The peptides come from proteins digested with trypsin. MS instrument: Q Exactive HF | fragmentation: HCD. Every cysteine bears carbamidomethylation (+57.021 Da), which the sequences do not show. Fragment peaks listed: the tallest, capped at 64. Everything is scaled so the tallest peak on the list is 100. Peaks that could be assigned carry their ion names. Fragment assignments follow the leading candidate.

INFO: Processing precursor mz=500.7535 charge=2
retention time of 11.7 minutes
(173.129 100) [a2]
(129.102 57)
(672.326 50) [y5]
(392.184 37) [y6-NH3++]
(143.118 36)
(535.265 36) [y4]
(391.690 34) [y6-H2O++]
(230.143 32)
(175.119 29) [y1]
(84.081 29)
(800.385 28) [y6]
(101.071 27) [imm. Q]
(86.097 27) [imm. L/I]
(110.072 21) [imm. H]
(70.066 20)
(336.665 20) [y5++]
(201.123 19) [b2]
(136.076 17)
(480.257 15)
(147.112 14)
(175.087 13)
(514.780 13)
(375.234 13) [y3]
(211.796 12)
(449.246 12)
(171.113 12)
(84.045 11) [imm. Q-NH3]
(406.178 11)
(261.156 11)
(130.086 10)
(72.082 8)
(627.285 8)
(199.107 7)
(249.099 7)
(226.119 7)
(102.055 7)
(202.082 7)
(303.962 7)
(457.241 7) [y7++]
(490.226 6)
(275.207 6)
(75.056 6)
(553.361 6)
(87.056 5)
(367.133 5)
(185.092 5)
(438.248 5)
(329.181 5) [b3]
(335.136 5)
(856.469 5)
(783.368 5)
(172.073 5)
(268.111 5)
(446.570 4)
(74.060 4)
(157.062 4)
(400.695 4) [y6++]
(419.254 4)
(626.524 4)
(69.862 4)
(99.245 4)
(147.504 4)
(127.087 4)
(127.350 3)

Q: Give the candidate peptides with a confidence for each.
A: SIQHCSIR
Match probability: 99%

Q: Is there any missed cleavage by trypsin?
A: No site was missed.

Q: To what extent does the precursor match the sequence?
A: The calculated value is m/z 500.7533, and the resulting error is +0.4 ppm.